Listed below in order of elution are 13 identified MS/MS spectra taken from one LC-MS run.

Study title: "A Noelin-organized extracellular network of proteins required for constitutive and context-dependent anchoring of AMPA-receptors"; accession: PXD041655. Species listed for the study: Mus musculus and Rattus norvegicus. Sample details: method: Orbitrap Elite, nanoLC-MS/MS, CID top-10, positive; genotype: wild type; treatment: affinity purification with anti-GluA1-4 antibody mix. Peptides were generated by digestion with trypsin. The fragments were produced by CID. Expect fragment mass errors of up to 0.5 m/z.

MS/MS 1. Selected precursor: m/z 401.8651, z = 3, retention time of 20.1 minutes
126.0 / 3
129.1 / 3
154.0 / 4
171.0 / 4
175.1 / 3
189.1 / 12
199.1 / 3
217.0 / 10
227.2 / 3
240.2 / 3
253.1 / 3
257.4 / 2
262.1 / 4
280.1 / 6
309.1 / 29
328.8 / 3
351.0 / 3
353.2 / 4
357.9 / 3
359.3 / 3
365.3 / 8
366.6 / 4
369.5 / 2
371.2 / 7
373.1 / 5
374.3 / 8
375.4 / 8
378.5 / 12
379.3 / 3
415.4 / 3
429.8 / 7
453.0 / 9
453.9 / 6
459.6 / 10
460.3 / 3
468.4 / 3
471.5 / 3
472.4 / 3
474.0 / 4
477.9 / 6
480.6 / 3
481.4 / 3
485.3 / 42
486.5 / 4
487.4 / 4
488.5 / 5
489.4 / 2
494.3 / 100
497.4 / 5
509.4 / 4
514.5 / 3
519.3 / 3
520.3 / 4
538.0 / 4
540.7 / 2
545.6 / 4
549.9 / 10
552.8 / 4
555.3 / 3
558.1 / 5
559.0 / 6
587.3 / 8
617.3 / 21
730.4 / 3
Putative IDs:
1) SEEKIPEESR, probability 99%
Fragment ions:
175.1 y1
262.1 y2
520.3 y4
617.3 y5
309.1 y5^2
730.4 y6
494.3 y8^2
217.0 b2
587.3 b5
485.3 y8-H2O^2
549.9 y9-H2O^2
189.1 a2

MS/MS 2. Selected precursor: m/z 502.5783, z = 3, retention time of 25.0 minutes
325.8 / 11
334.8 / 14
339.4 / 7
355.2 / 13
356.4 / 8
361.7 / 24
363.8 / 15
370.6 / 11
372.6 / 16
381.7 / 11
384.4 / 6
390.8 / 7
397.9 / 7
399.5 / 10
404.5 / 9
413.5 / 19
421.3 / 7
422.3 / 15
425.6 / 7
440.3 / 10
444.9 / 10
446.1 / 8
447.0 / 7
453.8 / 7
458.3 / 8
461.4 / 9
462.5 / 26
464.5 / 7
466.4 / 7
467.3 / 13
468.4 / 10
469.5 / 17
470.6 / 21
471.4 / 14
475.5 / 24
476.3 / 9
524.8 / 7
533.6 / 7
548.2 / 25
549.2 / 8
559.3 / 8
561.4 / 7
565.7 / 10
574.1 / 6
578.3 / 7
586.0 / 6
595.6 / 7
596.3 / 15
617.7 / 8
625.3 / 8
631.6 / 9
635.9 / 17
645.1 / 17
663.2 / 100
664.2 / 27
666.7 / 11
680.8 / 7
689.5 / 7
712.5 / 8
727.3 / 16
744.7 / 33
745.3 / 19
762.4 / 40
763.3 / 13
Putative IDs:
1) QKVQEMVDSNEAK, probability 99%
Fragment ions:
461.4 y4
548.2 y5
663.2 y6
762.4 y7
381.7 y7^2
625.3 y11^2
689.5 y12^2
422.3 b7^2
467.3 b4-NH3
596.3 b5-NH3
549.2 y5 isotope
664.2 y6 isotope
763.3 y7 isotope

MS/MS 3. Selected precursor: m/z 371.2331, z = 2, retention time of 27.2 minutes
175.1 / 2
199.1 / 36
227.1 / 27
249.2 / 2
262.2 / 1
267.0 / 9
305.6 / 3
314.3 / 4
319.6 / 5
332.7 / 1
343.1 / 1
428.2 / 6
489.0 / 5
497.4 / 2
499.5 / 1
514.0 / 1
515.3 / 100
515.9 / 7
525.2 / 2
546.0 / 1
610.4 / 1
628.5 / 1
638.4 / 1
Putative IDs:
1) LISGPVR, probability 95%
Fragment ions:
175.1 y1
428.2 y4
515.3 y5
227.1 b2
314.3 b3
305.6 y6-H2O^2
199.1 a2

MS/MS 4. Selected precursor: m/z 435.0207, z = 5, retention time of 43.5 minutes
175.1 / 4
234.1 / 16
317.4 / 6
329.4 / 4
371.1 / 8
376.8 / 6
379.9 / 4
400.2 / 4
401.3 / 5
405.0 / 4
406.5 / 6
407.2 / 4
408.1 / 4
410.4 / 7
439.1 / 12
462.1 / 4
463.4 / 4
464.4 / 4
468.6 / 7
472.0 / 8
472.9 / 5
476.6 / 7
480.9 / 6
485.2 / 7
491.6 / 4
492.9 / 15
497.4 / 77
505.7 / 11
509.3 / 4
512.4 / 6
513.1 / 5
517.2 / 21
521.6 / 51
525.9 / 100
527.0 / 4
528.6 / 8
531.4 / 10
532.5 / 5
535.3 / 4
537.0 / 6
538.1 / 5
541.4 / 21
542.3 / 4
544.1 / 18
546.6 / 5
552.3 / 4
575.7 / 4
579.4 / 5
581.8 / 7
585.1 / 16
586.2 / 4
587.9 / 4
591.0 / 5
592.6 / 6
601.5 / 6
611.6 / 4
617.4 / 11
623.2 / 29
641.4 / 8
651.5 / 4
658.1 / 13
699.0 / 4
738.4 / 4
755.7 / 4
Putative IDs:
1) ANDKLDTVLEKSEEHIDSK, probability 99%
Fragment ions:
234.1 y2
472.0 y12^3
505.7 y13^3
544.1 y14^3
541.4 b10-H2O^2
439.1 y11^3 or b12^3
658.1 y11^2 or b12^2

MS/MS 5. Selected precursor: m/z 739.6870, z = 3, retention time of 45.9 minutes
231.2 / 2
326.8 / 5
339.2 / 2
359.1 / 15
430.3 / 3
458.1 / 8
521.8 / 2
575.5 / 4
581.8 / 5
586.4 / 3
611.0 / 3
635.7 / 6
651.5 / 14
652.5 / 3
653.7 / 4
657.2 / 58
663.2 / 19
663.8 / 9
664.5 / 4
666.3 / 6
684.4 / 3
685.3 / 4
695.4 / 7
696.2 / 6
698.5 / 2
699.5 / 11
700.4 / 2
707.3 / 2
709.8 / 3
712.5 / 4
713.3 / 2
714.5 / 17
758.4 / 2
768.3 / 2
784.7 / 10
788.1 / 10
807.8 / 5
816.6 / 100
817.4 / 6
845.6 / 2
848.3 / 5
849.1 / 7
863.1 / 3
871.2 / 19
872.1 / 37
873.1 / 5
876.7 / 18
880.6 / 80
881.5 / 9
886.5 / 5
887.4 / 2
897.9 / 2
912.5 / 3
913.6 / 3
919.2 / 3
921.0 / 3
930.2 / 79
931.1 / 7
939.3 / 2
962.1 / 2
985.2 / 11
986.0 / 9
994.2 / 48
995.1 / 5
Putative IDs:
1) MVQVQGM(ox)TGNIQFDTYGRR, probability 99%
Fragment ions:
663.8 y11^2
714.5 y12^2
788.1 y13^2
816.6 y14^2
880.6 y15^2
930.2 y16^2
994.2 y17^2
663.2 y17^3
231.2 b2
359.1 b3
586.4 b5
985.2 y17-H2O^2

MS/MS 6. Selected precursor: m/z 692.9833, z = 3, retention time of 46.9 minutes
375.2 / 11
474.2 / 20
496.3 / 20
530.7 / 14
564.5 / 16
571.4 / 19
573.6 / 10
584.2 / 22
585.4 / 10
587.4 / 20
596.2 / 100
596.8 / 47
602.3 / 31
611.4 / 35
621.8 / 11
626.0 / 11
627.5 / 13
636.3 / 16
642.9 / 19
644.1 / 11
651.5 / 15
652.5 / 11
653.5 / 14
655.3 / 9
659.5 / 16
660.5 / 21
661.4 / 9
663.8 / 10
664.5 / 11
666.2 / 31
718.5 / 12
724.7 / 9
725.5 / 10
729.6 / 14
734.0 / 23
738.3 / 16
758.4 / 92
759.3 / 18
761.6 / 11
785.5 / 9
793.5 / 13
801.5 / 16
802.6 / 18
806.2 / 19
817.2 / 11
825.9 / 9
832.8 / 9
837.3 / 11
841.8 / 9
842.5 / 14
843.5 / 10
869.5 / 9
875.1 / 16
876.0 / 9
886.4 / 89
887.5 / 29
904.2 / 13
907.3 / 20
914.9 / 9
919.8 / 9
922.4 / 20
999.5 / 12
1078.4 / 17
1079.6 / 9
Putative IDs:
1) M(ox)VQVQGM(ox)TGNIQFDTYGR, probability 99%
Fragment ions:
496.3 y4
611.4 y5
758.4 y6
886.4 y7
999.5 y8
636.3 y11^2
738.3 y13^2
802.6 y14^2
375.2 b3
474.2 b4
602.3 b5
806.2 b7
1078.4 b10
596.2 b11^2
660.5 b12^2
734.0 b13^2
841.8 b15^2
584.2 b5-H2O
585.4 b5-H2O isotope
759.3 y6 isotope
887.5 y7 isotope
1079.6 b10 isotope

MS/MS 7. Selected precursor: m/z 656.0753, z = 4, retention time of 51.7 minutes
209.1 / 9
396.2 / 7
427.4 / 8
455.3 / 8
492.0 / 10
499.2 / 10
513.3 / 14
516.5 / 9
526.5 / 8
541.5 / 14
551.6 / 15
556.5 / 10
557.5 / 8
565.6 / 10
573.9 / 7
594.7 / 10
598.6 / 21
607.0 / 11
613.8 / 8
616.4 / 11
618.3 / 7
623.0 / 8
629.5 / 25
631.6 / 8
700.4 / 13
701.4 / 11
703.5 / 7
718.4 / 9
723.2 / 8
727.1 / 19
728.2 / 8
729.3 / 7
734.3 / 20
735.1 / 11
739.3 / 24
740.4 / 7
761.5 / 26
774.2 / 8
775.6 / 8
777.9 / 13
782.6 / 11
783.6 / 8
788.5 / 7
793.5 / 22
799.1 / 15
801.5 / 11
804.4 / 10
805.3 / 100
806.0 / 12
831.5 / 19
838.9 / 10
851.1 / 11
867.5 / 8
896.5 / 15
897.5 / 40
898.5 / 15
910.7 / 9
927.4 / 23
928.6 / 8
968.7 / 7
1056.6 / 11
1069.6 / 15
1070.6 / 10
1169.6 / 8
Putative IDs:
1) AHMDRLEEVNKEIESTSTYQLK, probability 99%
Fragment ions:
551.6 y4
739.3 y6
927.4 y8
1056.6 y9
1169.6 y10
723.2 y18^3
805.3 y20^3
209.1 b2
427.4 b7^2
492.0 b8^2
598.6 b10^2
727.1 b12^2
838.9 b14-H2O^2
541.5 b9^2 or y14-H2O^3
740.4 y6 isotope
928.6 y8 isotope

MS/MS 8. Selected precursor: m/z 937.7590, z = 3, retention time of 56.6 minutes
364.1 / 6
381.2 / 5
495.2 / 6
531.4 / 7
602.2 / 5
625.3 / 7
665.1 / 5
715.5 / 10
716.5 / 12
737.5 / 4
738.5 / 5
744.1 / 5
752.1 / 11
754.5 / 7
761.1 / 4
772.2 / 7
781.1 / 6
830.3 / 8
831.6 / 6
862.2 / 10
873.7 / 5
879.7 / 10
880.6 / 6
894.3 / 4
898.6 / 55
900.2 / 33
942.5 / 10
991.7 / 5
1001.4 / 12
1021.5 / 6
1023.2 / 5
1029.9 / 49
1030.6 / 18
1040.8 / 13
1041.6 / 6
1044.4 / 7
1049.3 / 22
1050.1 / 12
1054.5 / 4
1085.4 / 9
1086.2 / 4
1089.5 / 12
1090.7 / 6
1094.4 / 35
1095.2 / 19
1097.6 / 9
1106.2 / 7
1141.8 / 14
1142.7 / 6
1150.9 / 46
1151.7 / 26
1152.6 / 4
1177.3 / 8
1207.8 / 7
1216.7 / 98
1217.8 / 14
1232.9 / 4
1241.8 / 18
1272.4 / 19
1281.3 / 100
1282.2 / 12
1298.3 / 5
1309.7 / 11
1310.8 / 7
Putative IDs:
1) NHEMLEGNERYEGYC(cam)VDLAAEIAK, probability 99%
Fragment ions:
531.4 y5
602.2 y6
715.5 y7
830.3 y8
1089.5 y10
1309.7 y12
879.7 y15^2
1001.4 y17^2
1029.9 y18^2
1094.4 y19^2
1150.9 y20^2
900.2 y23^3
381.2 b3
625.3 b5
1054.5 b9
752.1 b12^2
862.2 b14^2
1049.3 b17^2
364.1 b3-NH3
495.2 b4-NH3
1310.8 y12 isotope

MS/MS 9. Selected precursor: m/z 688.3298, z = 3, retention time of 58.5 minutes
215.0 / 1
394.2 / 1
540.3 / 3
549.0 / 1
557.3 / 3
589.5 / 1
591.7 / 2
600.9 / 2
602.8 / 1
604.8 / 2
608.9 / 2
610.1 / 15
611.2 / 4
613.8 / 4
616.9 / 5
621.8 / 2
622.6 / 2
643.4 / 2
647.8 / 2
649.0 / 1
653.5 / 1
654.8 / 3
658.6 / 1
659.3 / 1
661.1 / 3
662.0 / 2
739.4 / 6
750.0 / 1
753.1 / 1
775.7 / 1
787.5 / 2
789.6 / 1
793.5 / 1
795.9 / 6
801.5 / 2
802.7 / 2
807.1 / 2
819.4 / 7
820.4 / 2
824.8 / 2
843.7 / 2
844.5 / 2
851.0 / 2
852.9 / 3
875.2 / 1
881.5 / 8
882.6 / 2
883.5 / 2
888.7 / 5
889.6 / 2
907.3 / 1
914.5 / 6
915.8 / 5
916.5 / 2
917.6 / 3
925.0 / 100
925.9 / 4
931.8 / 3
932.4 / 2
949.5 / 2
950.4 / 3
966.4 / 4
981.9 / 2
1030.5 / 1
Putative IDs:
1) TLSGNIDC(cam)HVFPFSHFGK, probability 90%
Fragment ions:
819.4 y7
966.4 y8
739.4 y12^2
795.9 y13^2
852.9 y14^2
881.5 y15^2
925.0 y16^2
557.3 y5-H2O
540.3 b10-H2O^2
820.4 y7 isotope

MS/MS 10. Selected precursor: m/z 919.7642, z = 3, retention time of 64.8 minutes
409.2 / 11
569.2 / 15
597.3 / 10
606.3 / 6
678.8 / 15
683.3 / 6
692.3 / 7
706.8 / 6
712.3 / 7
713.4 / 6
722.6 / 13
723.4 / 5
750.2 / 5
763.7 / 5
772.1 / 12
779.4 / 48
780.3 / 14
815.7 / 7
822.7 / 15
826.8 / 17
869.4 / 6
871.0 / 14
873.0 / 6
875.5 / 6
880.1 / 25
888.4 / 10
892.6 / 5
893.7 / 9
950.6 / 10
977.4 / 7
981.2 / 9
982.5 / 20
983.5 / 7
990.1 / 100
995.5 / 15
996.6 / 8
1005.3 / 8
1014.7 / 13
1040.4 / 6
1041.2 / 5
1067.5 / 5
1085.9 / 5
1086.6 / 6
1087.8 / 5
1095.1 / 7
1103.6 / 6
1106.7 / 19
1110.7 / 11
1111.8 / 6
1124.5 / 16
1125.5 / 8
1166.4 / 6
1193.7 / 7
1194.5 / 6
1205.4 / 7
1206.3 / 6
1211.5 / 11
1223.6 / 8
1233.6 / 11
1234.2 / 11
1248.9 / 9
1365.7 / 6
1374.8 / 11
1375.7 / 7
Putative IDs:
1) VPSINQETIQTYC(cam)VEDTPIC(cam)FSR, probability 99%
Fragment ions:
409.2 y3
569.2 y4
779.4 y6
995.5 y8
1124.5 y9
1223.6 y10
692.3 y11^2
888.4 y14^2
869.4 b8
982.5 b9
1110.7 b10
1211.5 b11
606.3 b11^2
1374.8 b12
990.1 b17^2
1095.1 b19^2
1248.9 b21^2
977.4 y8-H2O
597.3 b11-H2O^2
678.8 b12-H2O^2
873.0 b15-H2O^2
981.2 b17-H2O^2
780.3 y6 isotope
983.5 b9 isotope
996.6 y8 isotope
1111.8 b10 isotope
1125.5 y9 isotope
1375.7 b12 isotope

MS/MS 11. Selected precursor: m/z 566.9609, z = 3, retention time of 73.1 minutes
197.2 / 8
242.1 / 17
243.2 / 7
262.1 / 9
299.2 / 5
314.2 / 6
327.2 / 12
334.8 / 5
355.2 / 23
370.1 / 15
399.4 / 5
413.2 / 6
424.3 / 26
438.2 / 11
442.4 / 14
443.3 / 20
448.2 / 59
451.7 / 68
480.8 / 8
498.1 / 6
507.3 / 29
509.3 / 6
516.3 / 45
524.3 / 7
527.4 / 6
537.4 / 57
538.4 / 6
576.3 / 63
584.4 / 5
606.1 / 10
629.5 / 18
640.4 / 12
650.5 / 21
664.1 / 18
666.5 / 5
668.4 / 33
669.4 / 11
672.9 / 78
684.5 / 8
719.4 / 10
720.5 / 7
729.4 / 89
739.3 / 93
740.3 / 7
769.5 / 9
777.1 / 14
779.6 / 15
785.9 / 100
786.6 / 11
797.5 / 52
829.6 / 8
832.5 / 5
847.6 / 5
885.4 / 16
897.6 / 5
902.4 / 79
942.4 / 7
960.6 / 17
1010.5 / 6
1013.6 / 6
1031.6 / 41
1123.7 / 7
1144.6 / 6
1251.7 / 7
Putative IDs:
1) GALLSLIEYYQWDK, probability 99%
Fragment ions:
262.1 y2
448.2 y3
576.3 y4
739.3 y5
370.1 y5^2
902.4 y6
451.7 y6^2
1031.6 y7
516.3 y7^2
1144.6 y8
629.5 y9^2
672.9 y10^2
729.4 y11^2
785.9 y12^2
242.1 b3
355.2 b4
442.4 b5
668.4 b7
334.8 b7^2
797.5 b8
399.4 b8^2
960.6 b9
480.8 b9^2
1123.7 b10
1251.7 b11
719.4 b12^2
885.4 y6-NH3
507.3 y7-H2O^2
424.3 b5-H2O
537.4 b6-H2O
650.5 b7-H2O
779.6 b8-H2O
327.2 a4
527.4 a6
777.1 b13^2 or y12-H2O^2
538.4 b6-H2O isotope
669.4 b7 isotope
740.3 y5 isotope

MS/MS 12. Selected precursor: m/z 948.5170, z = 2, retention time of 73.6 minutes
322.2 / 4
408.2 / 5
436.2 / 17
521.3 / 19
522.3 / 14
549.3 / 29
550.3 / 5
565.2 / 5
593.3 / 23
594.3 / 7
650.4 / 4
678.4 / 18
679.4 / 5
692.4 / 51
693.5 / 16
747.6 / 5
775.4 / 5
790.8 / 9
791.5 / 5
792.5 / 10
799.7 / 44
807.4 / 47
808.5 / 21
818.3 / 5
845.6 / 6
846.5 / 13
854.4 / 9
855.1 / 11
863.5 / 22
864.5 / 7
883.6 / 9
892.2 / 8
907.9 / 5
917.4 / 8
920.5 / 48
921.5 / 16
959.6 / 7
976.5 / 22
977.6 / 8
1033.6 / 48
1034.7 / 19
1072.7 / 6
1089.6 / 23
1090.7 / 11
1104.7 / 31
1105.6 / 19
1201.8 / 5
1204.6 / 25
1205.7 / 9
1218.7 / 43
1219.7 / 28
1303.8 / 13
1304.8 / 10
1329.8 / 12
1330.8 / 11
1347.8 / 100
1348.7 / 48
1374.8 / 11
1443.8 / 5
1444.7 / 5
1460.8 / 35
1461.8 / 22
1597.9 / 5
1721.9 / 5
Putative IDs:
1) LGQHIENALLDVASLFR, probability 99%
Fragment ions:
322.2 y2
522.3 y4
593.3 y5
692.4 y6
807.4 y7
920.5 y8
1033.6 y9
1104.7 y10
1218.7 y11
1347.8 y12
1460.8 y13
1597.9 y14
799.7 y14^2
892.2 y16^2
436.2 b4
549.3 b5
678.4 b6
792.5 b7
863.5 b8
976.5 b9
1089.6 b10
1204.6 b11
1303.8 b12
1374.8 b13
1721.9 b16
1201.8 y11-NH3
1329.8 y12-H2O
775.4 b7-NH3
846.5 b8-NH3
959.6 b9-NH3
1072.7 b10-NH3
1444.7 b14-NH3
408.2 a4
521.3 a5
650.4 a6
550.3 b5 isotope
594.3 y5 isotope
679.4 b6 isotope
693.5 y6 isotope
808.5 y7 isotope
864.5 b8 isotope
921.5 y8 isotope
977.6 b9 isotope
1034.7 y9 isotope
1090.7 b10 isotope
1105.6 y10 isotope
1205.7 b11 isotope
1219.7 y11 isotope
1304.8 b12 isotope
1330.8 y12-H2O isotope
1348.7 y12 isotope

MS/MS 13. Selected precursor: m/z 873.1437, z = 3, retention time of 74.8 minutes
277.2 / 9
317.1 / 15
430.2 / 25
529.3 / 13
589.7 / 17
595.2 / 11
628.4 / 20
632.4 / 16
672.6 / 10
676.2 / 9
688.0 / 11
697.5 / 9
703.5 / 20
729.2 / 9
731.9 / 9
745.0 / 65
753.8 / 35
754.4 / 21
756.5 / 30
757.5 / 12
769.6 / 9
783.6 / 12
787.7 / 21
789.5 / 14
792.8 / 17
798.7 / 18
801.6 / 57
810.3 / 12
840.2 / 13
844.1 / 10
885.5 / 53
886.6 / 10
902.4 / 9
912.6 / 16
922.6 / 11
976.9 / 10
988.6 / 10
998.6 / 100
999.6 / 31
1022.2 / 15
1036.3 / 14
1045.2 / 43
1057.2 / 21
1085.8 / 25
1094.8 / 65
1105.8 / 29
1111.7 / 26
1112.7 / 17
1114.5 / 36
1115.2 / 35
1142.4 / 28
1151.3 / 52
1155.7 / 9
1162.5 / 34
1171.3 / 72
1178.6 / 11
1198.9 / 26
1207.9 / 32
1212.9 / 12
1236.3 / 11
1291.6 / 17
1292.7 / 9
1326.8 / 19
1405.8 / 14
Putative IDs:
1) YLIDC(cam)EVERINTILEQVVILGK, probability 99%
Fragment ions:
317.1 y3
430.2 y4
529.3 y5
628.4 y6
756.5 y7
885.5 y8
998.6 y9
1111.7 y10
1326.8 y12
798.7 y14^2
912.6 y16^2
976.9 y17^2
1057.2 y18^2
1114.5 y19^2
1171.3 y20^2
277.2 b2
1178.6 b9
589.7 b9^2
1291.6 b10
703.5 b11^2
753.8 b12^2
810.3 b13^2
1045.2 b17^2
1094.8 b18^2
1151.3 b19^2
1207.9 b20^2
1236.3 b21^2
789.5 y14-H2O^2
745.0 b12-H2O^2
801.6 b13-H2O^2
922.6 b15-H2O^2
757.5 y7 isotope
886.6 y8 isotope
999.6 y9 isotope
1112.7 y10 isotope
1292.7 b10 isotope